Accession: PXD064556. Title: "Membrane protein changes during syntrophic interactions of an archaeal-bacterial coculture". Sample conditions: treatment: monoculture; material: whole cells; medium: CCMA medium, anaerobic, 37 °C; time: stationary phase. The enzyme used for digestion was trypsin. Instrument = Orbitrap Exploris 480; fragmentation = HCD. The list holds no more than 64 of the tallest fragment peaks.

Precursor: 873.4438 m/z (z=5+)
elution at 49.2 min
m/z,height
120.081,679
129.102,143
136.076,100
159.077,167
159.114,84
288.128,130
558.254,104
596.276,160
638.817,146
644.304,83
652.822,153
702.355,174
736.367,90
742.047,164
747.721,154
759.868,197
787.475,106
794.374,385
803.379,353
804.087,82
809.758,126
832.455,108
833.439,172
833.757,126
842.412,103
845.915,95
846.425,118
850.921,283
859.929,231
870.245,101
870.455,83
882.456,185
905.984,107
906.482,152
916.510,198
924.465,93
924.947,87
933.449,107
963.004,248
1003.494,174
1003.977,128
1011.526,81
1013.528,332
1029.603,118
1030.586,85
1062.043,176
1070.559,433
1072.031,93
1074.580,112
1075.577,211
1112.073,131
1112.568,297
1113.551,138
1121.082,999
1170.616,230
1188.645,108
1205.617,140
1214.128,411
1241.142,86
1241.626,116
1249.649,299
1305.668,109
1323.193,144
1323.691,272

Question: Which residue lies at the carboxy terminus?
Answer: K = lysine.

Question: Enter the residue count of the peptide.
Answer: Residue count: 39.

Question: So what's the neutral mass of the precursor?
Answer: Applying (m/z − 1.00728) × 5 yields 4362.183 Da.

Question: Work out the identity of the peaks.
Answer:
ion	m/z
y3^2 +GLK	159.114
y7	787.475
y8 +E	916.510
y9 +I	1029.603
y14^2	832.455
y15^2 +F	905.984
y16^2 +N	963.004
y17^2 +T	1013.528
y18^2 +N	1070.559
y19^2 +T	1121.082
y19^3	747.721
y20^2 +V	1170.616
y21^2 +S	1214.128
y21^3	809.758
y22^2 +A	1249.649
y22^3	833.439
y23^2 +F	1323.193
y23^3	882.456
b2 +TG	159.077
b11^2	596.276
b12^2 +I	652.822
b13^2 +V	702.355
b14^2 +D	759.868
b15^2 +S	803.379
b16^2 +L	859.929
b17^2 +F	933.449
b20^2 +ASV	1062.043
b21^2 +T	1112.568
y1-H2O	129.102
y19-H2O^2	1112.073
y21-NH3^2	1205.617
y22-NH3^2	1241.142
b12-NH3^2	644.304
b15-H2O^2	794.374
b16-H2O^2	850.921
b17-H2O^2	924.465
b17-NH3^2	924.947
b19-H2O^2	1003.494
b19-NH3^2	1003.977
imm F	120.081
imm Y	136.076
y15^2 iso1	906.482
y23^2 iso1	1323.691

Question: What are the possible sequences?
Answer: TGENNGAIDRYIVDSLFASVTNTNFDDKYLIENVKEGLK (99%)

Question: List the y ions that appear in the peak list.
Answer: y3, y7, y8, y9, y14, y15, y16, y17, y18, y19, y20, y21, y22 and y23.